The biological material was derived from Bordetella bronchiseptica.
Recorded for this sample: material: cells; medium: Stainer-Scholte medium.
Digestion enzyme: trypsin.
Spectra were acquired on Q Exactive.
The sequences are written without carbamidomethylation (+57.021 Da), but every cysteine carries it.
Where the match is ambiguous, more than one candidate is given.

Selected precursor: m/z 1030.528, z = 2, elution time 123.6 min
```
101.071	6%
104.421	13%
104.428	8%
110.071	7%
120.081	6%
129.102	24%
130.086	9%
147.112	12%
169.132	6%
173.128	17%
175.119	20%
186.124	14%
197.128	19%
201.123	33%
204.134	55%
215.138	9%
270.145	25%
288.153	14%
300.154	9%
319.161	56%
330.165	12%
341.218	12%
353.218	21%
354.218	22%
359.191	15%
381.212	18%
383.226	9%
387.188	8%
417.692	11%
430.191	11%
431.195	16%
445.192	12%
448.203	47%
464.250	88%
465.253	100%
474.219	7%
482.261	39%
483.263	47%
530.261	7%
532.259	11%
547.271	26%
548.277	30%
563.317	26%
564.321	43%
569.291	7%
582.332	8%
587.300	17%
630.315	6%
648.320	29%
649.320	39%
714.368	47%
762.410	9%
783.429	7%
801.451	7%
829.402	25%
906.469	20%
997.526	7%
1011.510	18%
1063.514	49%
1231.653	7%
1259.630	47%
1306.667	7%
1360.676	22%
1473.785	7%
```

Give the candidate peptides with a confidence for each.
#1 ISSIADITPVPHN(deam)GCRPPK 0.99

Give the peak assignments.
mz,ion
147.112,y1 +K
341.218,y3 +PP
714.368,y6 +GCR
829.402,y7 +N(deam)
1063.514,y9 +PH
532.259,y9^2
1259.630,y11 +PV
630.315,y11^2
1360.676,y12 +T
1473.785,y13 +I
201.123,b2 +IS
288.153,b3 +S
587.300,b6 +IAD
801.451,b8 +IT
1231.653,b12
129.102,y1-18
130.086,y1-17
270.145,b3-18
383.226,b4-18
569.291,b6-18
783.429,b8-18
173.128,a2
300.154,int(IAD)
330.165,int(DIT)
359.191,int(SSIA)
387.188,int(SIAD)
110.071,H immonium

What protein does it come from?
Small ribosomal subunit protein uS11 (rpsK, Q7WR99), residues 111 to 129.

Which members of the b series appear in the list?
b2, b3, b6, b8 and b12.

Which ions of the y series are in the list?
y1, y3, y6, y7, y9, y11, y12 and y13.

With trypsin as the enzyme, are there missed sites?
Missed cleavages: none.